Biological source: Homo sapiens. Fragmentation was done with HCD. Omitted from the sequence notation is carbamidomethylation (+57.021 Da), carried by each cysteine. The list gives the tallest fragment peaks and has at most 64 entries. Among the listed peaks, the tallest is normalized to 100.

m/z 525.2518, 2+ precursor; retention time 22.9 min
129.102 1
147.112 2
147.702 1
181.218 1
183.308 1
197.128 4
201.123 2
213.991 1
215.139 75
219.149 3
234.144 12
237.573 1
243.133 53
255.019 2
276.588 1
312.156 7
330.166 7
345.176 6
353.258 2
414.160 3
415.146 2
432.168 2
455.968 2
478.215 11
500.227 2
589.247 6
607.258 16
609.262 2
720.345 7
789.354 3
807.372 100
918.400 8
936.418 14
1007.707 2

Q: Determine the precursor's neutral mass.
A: 1048.489 Da, from (m/z − 1.00728) × 2.

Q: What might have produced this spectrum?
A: IQ(deam)SLEDESK - very strong, 99%

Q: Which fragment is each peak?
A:
* 807.372 = y7
* 215.139 = a2
* 243.133 = b2
* 607.258 = y5
* 936.418 = y8
* 234.144 = y2
* 478.215 = y4
* 918.400 = y8-H2O
* 720.345 = y6
* 312.156 = b3-H2O
* 330.166 = b3
* 345.176 = y3-H2O
* 589.247 = y5-H2O
* 789.354 = y7-H2O
* 147.112 = y1
* 201.123 = SL internal
* 129.102 = y1-H2O

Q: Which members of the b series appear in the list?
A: b2 and b3.

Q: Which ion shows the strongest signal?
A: The peak at m/z 807.372 is y7: the last 7 residues (SLEDESK), charge 1+.

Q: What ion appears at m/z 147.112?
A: Assignment for m/z 147.112: y1, i.e. the last residue (K), charge 1+.

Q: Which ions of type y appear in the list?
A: y1, y2, y4, y5, y6, y7 and y8.